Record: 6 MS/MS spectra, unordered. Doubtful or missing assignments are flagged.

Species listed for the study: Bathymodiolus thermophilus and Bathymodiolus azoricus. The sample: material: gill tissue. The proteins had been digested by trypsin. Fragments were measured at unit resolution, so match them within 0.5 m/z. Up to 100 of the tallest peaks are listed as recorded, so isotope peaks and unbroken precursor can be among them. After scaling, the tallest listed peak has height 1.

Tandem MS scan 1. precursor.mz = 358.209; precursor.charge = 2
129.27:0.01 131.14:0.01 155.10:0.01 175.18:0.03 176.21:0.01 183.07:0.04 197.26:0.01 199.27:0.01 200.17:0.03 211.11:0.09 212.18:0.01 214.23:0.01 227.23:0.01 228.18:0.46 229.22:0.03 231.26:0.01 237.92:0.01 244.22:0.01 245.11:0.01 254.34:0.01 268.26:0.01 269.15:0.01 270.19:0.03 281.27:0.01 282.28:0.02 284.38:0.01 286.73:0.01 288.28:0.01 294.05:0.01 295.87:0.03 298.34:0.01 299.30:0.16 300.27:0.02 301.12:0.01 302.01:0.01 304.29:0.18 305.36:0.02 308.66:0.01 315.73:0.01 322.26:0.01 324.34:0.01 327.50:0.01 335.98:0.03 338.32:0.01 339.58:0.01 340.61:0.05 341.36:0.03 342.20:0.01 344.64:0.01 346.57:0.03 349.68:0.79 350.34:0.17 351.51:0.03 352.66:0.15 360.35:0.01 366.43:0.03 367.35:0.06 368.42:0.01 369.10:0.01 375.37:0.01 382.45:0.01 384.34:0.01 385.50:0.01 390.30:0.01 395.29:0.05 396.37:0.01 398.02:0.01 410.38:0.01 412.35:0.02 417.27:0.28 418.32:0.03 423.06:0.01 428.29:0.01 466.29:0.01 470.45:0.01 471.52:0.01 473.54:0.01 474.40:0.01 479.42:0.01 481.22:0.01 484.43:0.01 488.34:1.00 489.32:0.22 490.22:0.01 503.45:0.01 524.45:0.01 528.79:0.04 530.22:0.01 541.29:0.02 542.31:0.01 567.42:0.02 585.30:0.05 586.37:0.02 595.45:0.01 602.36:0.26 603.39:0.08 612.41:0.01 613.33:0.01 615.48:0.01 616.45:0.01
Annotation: none
Best hit: unknown
Measured neutral mass: 714.403 Da

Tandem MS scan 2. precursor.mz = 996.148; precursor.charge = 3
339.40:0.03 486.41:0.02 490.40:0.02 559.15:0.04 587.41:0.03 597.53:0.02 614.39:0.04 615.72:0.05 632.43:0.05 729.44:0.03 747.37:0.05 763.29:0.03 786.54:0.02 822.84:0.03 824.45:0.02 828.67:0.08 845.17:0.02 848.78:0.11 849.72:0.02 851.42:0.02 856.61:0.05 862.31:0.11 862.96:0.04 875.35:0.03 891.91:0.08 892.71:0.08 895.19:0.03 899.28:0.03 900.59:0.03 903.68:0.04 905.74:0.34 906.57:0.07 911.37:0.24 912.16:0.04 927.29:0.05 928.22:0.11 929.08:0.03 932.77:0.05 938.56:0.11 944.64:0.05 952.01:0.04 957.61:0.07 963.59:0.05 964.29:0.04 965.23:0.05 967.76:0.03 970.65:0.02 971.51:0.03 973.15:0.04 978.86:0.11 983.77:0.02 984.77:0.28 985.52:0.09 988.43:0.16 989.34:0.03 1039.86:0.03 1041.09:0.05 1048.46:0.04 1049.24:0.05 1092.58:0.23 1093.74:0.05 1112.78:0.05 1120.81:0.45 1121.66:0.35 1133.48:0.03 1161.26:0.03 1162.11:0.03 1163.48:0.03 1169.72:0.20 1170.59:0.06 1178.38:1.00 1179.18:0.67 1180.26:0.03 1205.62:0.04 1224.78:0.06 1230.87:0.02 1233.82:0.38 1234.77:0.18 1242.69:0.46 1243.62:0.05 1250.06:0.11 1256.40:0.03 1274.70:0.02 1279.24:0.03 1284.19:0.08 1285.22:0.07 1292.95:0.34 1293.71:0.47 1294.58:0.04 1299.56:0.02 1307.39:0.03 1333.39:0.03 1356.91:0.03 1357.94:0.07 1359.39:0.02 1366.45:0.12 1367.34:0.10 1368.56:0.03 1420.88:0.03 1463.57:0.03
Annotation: none
Best hit: unidentified
Measured neutral mass: 2985.422 Da

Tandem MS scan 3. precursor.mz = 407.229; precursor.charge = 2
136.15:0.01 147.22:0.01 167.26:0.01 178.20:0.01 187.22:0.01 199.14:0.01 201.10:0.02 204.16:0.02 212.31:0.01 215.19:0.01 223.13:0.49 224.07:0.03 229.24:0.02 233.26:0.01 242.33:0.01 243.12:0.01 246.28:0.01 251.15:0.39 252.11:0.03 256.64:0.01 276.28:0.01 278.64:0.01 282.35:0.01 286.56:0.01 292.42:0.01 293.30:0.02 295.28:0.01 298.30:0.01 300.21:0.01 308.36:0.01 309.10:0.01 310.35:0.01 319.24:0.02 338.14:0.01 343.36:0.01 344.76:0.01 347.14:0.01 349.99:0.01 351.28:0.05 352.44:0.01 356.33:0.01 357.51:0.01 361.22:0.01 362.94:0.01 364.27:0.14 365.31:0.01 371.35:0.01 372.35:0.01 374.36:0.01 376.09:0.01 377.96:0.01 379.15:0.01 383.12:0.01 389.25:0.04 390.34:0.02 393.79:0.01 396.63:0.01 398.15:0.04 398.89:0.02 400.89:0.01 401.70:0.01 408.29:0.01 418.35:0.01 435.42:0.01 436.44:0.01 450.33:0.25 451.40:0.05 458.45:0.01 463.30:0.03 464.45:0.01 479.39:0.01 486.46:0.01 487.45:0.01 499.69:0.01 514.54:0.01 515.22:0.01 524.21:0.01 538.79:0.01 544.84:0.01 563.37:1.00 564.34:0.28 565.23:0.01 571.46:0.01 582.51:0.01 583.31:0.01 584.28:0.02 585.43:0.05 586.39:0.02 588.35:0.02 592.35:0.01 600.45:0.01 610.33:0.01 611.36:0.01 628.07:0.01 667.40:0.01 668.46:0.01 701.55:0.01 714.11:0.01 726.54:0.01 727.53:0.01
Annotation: 351.28 = y3 +FGK, 450.33 = y4 +V, 563.37 = y5 +I, 251.15 = b2 +SY, 364.27 = b3 +I, 463.30 = b4 +V, 223.13 = a2, 352.44 = y3 13C, 365.31 = b3 13C, 451.40 = y4 13C, 464.45 = b4 13C, 564.34 = y5 13C
Best hit: SYIVFGK
Probability correct: 0.80
Measured neutral mass: 812.443 Da

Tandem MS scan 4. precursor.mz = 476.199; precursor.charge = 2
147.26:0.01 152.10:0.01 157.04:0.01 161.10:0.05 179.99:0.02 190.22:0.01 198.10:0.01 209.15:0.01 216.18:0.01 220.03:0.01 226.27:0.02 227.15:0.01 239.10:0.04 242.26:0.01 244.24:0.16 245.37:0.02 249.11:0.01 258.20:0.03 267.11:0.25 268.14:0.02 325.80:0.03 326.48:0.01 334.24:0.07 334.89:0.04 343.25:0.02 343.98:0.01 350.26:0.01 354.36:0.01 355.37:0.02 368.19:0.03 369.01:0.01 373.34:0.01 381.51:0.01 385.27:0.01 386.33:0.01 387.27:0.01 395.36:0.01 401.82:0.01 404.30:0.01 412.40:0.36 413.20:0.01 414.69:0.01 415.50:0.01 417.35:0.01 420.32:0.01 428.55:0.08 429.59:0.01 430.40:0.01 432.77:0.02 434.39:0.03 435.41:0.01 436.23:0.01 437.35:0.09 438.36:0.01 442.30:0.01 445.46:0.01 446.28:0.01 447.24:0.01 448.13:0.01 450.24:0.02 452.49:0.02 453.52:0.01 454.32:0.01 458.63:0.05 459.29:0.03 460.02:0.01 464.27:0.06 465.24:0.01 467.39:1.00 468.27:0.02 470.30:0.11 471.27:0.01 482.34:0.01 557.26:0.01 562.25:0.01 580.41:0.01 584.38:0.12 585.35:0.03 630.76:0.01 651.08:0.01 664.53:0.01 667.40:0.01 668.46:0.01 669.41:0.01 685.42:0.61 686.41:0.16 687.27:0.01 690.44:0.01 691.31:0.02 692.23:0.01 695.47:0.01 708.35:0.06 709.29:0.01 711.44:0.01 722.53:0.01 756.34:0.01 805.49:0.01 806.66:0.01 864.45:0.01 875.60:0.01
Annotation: none
Best hit: no peptide assigned
Measured neutral mass: 950.383 Da

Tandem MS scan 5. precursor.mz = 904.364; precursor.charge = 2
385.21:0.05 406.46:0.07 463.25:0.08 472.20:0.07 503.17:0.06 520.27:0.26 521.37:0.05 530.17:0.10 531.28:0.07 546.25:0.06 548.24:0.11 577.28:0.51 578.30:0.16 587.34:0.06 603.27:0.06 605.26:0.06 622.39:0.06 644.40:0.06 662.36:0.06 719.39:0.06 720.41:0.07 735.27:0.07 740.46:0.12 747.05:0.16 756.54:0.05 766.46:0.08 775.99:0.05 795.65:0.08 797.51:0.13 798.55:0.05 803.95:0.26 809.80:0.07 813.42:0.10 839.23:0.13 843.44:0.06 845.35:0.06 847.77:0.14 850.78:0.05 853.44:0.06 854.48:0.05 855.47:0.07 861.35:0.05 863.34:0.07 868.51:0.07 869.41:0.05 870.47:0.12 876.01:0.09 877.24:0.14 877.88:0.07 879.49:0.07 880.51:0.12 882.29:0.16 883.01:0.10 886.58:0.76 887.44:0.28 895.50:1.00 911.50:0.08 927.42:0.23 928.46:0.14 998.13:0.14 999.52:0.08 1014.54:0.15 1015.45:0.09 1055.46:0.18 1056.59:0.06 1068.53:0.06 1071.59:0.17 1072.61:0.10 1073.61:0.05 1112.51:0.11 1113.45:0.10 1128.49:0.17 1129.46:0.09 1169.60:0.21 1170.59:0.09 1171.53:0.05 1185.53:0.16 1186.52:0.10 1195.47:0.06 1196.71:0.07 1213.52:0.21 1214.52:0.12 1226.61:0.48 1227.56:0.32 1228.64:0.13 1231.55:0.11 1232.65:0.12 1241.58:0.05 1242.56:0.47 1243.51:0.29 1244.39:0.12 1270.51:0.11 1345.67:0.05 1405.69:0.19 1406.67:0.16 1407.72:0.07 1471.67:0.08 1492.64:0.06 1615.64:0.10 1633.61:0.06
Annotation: none
Best hit: none found
Measured neutral mass: 1806.713 Da

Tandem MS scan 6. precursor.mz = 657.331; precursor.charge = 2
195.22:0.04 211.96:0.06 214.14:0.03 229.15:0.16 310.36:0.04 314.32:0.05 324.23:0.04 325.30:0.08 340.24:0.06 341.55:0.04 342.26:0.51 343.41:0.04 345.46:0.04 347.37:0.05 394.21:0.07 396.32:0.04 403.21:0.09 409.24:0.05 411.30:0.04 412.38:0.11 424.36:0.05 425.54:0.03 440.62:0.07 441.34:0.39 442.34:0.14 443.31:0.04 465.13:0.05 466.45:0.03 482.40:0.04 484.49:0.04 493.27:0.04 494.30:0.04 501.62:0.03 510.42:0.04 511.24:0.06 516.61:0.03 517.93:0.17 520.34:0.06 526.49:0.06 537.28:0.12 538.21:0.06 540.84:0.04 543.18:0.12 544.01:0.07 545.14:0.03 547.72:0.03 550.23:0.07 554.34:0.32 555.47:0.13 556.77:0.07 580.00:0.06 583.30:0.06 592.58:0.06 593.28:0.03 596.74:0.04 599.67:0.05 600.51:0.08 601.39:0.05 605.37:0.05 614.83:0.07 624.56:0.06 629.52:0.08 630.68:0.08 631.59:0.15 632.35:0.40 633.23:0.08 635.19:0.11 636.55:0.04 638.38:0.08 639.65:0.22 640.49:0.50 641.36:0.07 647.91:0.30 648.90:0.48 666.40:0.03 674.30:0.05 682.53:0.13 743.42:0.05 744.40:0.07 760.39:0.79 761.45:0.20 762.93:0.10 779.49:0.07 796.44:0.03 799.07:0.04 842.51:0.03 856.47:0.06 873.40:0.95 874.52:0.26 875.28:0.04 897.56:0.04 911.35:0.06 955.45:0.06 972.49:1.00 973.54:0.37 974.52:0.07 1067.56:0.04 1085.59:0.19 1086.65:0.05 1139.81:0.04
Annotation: none
Best hit: none found
Measured neutral mass: 1312.647 Da